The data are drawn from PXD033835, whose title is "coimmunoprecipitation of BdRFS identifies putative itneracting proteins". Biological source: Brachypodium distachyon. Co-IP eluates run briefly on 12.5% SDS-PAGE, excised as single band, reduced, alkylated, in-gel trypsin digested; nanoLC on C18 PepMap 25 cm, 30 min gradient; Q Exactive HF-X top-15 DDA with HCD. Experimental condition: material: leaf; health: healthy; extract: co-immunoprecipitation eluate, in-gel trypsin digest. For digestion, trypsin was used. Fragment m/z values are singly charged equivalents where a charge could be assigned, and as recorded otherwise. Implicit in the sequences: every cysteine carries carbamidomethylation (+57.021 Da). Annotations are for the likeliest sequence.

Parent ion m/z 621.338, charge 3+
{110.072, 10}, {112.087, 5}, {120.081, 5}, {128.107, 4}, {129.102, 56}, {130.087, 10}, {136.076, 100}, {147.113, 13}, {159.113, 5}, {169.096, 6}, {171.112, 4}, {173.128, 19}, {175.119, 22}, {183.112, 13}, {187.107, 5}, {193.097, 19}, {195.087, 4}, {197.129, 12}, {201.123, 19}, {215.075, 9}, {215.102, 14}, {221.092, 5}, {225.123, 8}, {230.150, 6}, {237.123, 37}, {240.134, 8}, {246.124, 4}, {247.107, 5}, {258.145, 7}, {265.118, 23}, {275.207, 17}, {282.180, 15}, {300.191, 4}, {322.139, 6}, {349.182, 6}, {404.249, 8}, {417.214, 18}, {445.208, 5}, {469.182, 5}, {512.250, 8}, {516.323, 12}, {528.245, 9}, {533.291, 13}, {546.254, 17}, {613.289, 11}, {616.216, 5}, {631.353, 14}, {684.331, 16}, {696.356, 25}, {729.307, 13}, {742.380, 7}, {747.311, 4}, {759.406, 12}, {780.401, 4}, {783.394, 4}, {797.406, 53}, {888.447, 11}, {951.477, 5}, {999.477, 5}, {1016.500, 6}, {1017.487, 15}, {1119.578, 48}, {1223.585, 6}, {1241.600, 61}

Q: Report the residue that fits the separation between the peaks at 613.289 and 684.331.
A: Between the peaks lies a gap of 71.042, matching alanine (A), for which the residue mass is 71.037.

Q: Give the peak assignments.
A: y(1) +R (175.119), y(3) +SS (349.182), y(4) +Y (512.250), y(5) +T (613.289), y(6) +A (684.331), y(7) +V (783.394), y(9) +PA (951.477), y(11) +PA (1119.578), b(2) +VT (201.123), b(3) +V (300.191), b(2)-H2O (183.112), b(3)-H2O (282.180), a(2) (173.128), internal APA (240.134), imm. R-NH3 (112.087), imm. Y (136.076)

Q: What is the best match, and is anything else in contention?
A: {"VTVVDTKPAPAVATYSSR": "confident"}

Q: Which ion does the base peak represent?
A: The m/z 136.076 peak is imm. Y, meaning the immonium ion of tyrosine.

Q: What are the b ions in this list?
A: b2 and b3.

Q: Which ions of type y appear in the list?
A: y1, y3, y4, y5, y6, y7, y9 and y11.

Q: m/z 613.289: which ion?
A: The annotation at m/z 613.289 is y(5), which stands for the last 5 residues (TYSSR), charge 1+.